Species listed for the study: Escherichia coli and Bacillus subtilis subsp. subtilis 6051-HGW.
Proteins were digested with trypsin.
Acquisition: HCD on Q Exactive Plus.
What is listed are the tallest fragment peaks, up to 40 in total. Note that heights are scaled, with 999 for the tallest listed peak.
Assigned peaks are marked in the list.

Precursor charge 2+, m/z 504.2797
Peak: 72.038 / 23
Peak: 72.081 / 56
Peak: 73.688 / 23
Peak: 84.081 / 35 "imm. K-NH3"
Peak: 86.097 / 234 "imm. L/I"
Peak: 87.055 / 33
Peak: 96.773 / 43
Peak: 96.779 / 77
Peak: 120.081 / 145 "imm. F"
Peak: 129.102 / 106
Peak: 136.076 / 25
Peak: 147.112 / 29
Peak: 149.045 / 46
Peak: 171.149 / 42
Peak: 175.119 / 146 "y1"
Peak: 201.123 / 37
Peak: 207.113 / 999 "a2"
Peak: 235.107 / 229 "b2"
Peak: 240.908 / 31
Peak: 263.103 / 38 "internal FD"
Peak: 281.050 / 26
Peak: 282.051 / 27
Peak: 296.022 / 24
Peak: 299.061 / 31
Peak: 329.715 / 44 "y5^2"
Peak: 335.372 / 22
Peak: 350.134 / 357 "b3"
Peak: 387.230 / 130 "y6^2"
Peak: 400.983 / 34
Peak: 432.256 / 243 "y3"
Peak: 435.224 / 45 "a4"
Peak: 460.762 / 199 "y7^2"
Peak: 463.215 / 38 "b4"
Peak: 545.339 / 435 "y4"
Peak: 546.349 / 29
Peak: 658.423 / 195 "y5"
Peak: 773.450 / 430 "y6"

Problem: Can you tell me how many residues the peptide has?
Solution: It has 8 residues.

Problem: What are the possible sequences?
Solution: SFDIIKER
Certainty: 0.99

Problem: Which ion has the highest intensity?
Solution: mz=207.113; ion=a2; description=the first 2 residues (SF), charge 1+, minus CO

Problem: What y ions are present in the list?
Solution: y1, y3, y4, y5, y6 and y7.

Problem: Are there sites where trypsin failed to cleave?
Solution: Yes, 1; the enzyme did not cut after K6.